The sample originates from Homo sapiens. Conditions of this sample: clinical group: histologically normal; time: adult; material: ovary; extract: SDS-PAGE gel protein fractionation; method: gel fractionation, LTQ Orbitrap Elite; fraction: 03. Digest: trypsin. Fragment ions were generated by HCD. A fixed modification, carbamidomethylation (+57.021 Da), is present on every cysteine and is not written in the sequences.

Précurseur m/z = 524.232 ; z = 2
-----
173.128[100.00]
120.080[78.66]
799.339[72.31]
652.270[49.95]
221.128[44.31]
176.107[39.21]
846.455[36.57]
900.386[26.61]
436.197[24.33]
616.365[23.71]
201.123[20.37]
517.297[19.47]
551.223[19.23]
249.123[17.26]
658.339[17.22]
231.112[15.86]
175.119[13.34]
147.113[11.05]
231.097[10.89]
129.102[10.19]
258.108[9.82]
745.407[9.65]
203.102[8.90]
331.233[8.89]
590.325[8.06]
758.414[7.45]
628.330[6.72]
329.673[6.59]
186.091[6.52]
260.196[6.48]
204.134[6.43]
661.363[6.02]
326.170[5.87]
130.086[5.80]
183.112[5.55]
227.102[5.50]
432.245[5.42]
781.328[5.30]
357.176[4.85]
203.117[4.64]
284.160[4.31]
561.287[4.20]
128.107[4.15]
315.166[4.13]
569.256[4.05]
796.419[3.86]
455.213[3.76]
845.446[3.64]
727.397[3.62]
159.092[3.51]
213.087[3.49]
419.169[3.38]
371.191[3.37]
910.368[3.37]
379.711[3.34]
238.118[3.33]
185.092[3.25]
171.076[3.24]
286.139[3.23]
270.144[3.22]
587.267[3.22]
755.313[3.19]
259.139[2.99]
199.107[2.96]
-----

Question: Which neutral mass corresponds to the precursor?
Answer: 1046.449 Da = 2 × (m/z − 1.00728).

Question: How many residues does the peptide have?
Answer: 8 residues long.

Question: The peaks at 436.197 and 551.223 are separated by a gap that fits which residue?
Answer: Measured gap 115.026 versus residue mass 115.027: a match to aspartate (D).

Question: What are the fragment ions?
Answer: 120.08 (Imm-F), 175.12 (y1), 221.13 (a2), 231.11 (b2-H2O), 249.12 (b2), 259.14 (y2-NH3), 419.17 (y3-NH3), 436.20 (y3), 551.22 (y4), 652.27 (y5), 781.33 (y6-H2O), 799.34 (y6), 900.39 (y7)

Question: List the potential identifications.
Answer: FTFTDCTR [99%]